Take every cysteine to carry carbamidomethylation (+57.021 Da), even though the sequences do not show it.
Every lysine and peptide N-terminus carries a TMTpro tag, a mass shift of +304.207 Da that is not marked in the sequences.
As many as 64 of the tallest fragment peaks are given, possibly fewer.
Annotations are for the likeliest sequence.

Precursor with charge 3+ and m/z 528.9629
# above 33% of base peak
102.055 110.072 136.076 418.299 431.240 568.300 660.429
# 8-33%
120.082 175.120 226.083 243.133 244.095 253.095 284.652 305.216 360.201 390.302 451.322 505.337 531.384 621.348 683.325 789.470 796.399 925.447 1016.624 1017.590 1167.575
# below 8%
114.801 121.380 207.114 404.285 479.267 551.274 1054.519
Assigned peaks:
| m/z | ion |
|---|---|
| 175.12 | y1 +R |
| 360.20 | y3 +AN |
| 431.24 | y4 +A |
| 568.30 | y5 +H |
| 284.65 | y5^2+ |
| 683.33 | y6 +D |
| 796.40 | y7 +L |
| 925.45 | y8 +E |
| 1167.58 | y10 +LE |
| 418.30 | b1 +L |
| 531.38 | b2 +L |
| 660.43 | b3 +E |
| 789.47 | b4 +E |
| 1017.59 | b6 +LD |
| 551.27 | y5-NH3 |
| 390.30 | a1 |
| 243.13 | int. LE |
| 253.10 | int. DH |
| 102.06 | imm E |
| 110.07 | imm H |
| 305.22 | tag ion |
Leading candidate: LLEELDHAANR
Assignment confidence: 99%
Elemental formula: C62[13C]7H114N18[15N]2O22
Mass error: +4.8 ppm
Share of listed intensity explained: 71%
Bond coverage: 9 of 10
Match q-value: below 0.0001
Protein match: Zinc finger HIT domain-containing protein 2 (Znhit2, Q9QY66)
Species: Mus musculus
Neutral mass: 1583.867 Da
Residues the ladder does not order: A9-N10

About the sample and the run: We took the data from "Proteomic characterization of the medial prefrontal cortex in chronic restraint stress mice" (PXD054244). The sample was taken from Mus musculus. Sample conditions: material: medial prefrontal cortex. Digest: trypsin. Mass spectrometer: Orbitrap Fusion Lumos.